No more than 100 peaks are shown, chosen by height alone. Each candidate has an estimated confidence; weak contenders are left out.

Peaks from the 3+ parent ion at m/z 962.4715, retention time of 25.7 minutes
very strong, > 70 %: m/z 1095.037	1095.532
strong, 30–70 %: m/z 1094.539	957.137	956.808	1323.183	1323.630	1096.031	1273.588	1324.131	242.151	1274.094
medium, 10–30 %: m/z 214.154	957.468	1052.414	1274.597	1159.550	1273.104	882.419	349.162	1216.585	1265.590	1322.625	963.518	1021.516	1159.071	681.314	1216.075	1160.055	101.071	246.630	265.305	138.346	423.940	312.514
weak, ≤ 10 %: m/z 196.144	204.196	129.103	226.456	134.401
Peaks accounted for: y3 +ACR = 349.162, y11 = 1052.414, y22++ = 1094.539, y23++ +E = 1159.071, y24++ +N = 1216.075, y25++ +N = 1273.104, y26++ +V = 1322.625, b2 +QI = 242.151, b6-NH3 = 681.314, a1 = 101.071, a2 = 214.154, parent-NH3+++ = 956.808, parent-NH3+++ isotope = 957.137, parent-NH3+++ 2nd isotope = 957.468, y22++ isotope = 1095.037, y22++ 2nd isotope = 1095.532, y22++ 3rd isotope = 1096.031, y24++ isotope = 1216.585
First choice: QIVNNEPTNLGDRVAIVGGGNTAMDACR (0.90)
PTMs: none | Formula: C117H197N39O42S2 | Precursor mass error: +0.2 ppm | Cleavages seen: 7 of 27

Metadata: Material from Eubacterium maltosivorans was analysed. Digestion: trypsin. The instrument was Orbitrap Exploris 480, and the fragmentation method was HCD.